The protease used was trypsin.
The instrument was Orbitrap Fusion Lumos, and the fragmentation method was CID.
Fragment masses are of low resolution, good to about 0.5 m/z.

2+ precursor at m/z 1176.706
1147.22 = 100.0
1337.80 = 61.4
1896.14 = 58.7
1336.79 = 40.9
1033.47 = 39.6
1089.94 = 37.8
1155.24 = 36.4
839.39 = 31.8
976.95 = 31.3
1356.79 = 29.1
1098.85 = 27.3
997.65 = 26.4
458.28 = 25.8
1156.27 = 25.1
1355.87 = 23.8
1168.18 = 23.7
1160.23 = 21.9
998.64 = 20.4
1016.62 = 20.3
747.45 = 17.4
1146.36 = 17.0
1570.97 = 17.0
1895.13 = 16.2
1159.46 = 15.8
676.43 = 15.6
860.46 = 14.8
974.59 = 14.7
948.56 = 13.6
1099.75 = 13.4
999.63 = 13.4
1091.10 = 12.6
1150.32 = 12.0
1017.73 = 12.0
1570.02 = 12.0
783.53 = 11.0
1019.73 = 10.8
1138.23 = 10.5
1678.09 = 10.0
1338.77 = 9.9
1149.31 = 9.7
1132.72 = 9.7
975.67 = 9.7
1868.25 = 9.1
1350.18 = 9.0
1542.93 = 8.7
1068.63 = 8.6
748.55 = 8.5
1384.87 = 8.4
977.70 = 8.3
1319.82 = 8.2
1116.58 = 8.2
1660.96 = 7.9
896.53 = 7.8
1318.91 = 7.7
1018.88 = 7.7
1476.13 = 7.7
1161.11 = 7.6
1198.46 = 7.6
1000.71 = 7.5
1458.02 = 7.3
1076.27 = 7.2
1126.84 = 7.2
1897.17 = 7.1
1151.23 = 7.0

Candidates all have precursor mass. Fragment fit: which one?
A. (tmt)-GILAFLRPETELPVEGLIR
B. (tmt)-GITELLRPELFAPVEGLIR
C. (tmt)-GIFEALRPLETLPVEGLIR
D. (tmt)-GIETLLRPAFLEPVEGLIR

Option C, (tmt)-GIFEALRPLETLPVEGLIR.

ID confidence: 0.99
Ion assignments:
458.28 → y(4)
676.43 → b(4)
747.45 → b(5)
748.55 → b(5) isotope
783.53 → y(7)
839.39 → y(15) 2+
860.46 → b(6)
896.53 → y(8)
976.95 → y(17) 2+ or b(16) 2+
997.65 → y(9)
1016.62 → b(7)
1017.73 → b(7) isotope
1033.47 → y(18) 2+ or b(17) 2+
1089.94 → b(18) 2+
1126.84 → y(10)
1318.91 → y(12)-H2O
1319.82 → y(12)-NH3
1336.79 → y(12)
1337.80 → b(10)-H2O
1355.87 → b(10)
1570.02 → b(12)
1895.13 → b(15)